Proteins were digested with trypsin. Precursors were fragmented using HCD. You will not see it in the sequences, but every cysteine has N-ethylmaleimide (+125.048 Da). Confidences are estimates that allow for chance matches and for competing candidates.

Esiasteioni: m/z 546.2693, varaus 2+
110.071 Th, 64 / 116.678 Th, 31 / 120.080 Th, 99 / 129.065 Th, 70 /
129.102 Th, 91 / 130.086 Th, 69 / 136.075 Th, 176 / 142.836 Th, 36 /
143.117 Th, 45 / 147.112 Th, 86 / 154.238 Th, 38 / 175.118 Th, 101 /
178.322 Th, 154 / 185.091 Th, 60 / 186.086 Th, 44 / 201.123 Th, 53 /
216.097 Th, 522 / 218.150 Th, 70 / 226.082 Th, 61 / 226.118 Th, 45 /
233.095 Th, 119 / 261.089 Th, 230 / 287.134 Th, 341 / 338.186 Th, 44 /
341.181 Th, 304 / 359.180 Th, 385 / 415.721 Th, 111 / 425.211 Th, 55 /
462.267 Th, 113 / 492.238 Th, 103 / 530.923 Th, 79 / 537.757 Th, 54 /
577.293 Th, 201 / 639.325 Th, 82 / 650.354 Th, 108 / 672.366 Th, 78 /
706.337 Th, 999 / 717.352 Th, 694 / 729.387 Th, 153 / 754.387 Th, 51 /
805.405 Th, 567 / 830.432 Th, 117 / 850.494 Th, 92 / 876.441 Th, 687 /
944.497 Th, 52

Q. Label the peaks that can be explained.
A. y1 +R at 175.118, y4 +SLS at 462.267, y5 +D at 577.293, y6 +E at 706.337, y7 +V at 805.405, y8 +A at 876.441, b2 +TN at 216.097, b3 +A at 287.134, parent-NH3²⁺ at 537.757, NA internal at 186.086, SL internal at 201.123

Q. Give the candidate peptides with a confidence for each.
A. TNAVEDSLSR
Estimated confidence: 0.99
Other candidates: -